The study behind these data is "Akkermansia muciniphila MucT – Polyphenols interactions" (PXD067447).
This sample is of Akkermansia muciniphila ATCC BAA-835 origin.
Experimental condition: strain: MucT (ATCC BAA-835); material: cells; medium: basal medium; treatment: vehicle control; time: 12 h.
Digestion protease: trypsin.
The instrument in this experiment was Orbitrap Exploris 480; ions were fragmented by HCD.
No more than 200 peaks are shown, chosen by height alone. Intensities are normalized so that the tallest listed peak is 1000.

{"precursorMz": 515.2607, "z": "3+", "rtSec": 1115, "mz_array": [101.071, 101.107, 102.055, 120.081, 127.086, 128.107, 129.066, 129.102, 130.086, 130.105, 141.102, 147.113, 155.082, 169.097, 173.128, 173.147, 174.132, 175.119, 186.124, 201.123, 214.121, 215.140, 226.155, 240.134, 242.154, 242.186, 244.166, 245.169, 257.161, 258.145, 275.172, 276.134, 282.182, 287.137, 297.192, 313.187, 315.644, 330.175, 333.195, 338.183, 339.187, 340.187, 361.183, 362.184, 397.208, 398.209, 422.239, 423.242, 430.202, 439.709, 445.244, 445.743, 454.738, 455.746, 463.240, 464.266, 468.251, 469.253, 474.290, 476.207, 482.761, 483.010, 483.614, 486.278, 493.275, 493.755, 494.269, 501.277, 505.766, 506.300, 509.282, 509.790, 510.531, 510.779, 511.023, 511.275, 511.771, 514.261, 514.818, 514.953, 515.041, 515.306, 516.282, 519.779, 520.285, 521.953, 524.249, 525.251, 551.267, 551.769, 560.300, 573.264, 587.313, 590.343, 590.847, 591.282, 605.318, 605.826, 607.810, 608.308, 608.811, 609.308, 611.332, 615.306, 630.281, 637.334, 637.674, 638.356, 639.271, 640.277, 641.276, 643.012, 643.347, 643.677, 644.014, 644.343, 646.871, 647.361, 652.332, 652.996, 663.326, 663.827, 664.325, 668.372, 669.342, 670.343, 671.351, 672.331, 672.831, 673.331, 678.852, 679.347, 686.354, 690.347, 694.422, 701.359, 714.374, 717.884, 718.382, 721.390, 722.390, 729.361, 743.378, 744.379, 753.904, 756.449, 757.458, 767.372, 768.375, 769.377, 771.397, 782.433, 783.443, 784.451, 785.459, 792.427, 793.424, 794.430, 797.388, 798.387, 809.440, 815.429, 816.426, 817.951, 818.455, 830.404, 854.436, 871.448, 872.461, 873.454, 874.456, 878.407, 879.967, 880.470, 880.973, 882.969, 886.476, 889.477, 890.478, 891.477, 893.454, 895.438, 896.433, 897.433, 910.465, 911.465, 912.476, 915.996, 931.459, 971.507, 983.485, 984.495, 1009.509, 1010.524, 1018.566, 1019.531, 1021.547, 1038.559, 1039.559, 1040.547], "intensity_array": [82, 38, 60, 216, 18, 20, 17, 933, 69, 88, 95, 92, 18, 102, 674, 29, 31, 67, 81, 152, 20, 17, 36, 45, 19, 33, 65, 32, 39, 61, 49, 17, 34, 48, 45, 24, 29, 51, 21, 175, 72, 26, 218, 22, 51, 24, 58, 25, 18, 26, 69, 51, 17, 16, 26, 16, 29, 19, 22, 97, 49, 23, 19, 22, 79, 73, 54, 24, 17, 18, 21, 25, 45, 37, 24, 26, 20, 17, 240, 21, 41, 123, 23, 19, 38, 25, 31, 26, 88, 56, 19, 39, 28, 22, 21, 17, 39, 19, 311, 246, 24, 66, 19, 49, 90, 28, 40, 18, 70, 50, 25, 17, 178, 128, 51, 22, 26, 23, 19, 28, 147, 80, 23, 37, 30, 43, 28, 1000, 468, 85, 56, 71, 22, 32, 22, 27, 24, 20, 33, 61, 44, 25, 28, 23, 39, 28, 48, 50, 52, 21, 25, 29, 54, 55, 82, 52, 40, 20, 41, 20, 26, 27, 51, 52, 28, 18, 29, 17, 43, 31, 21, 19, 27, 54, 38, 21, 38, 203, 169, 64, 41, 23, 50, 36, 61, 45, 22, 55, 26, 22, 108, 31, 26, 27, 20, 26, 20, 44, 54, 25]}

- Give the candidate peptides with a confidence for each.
  SIELDRTVGPN(+0.98)GER, probability 99%

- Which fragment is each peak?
  102.06: imm(E) | 173.13: a(2) | 174.13: a(2) 13C | 175.12: y(1) | 201.12: b(2) | 240.13: internal-TVG-H2O | 258.15: internal-TVG | 287.14: y(5)^2 | 315.64: y(6)^2 | 361.18: y(3) | 362.18: y(3) 13C | 476.21: y(4) | 493.76: y(9)^2 | 514.26: internal-ELDR | 551.27: y(10)^2 | 551.77: y(10)^2 13C | 573.26: y(5) | 607.81: y(11)^2 | 608.31: y(11)^2 13C | 608.81: y(11)^2 13C2 | 630.28: y(6) | 663.33: y(12)-H2O^2 | 663.83: y(12)-H2O^2 13C | 664.33: y(12)-H2O^2 13C2 | 672.33: y(12)^2 | 672.83: y(12)^2 13C | 673.33: y(12)^2 13C2 | 714.37: b(6) | 729.36: y(7) | 815.43: b(7) | 830.40: y(8) | 971.51: b(9)

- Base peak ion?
  For m/z 672.331, the assignment is y(12)^2: the last 12 residues (ELDRTVGPNGER), charge 2+.

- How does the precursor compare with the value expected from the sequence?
  The calculated m/z equals 515.2619; accordingly, the error equals -2.3 ppm.